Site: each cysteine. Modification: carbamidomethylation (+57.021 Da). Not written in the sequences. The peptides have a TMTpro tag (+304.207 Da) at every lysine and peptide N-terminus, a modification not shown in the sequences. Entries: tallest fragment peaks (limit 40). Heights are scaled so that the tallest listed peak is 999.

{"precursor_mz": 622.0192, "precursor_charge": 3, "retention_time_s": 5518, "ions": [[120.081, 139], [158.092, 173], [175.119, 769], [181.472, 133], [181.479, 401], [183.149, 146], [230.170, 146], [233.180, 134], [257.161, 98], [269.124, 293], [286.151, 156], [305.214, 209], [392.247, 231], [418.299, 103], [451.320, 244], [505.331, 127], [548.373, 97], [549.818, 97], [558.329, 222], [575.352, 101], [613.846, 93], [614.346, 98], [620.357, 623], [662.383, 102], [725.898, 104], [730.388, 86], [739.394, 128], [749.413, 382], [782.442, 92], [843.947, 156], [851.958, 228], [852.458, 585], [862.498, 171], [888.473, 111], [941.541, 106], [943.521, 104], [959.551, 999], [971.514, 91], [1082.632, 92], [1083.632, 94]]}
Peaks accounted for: 158.092 (y1-NH3); 175.119 (y1); 257.161 (y2-NH3); 286.151 (ER internal); 305.214 (intact tag); 392.247 (b1); 505.331 (b2); 575.352 (y5); 613.846 (y11-H2O^2+); 614.346 (y11-H2O^2+ iso1); 620.357 (b3); 662.383 (y6); 730.388 (b11-H2O^2+); 739.394 (b11^2+); 862.498 (y8); 888.473 (b5-NH3); 941.541 (y9-H2O); 959.551 (y9)
Leading candidate: SIDERPLSSSTLVR
Certainty: 0.99
Modified residues: only the fixed ones
Chemical formula: C73[13C]7H139N21[15N]2O27
Share of listed intensity explained: 52%
Bonds covered: 9 of 13
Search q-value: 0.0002
Measured neutral mass: 1863.036 Da

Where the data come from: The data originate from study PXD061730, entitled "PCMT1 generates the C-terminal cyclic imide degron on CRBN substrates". Organisms in this study: Homo sapiens and Mus musculus. The sample: run type: fraction series; material: hippocampus; tmt channels: wild type and Crbn knockout mice (4 each); fraction: 4. Proteolysis: trypsin. Fragmentation by HCD; spectra measured on Orbitrap Eclipse.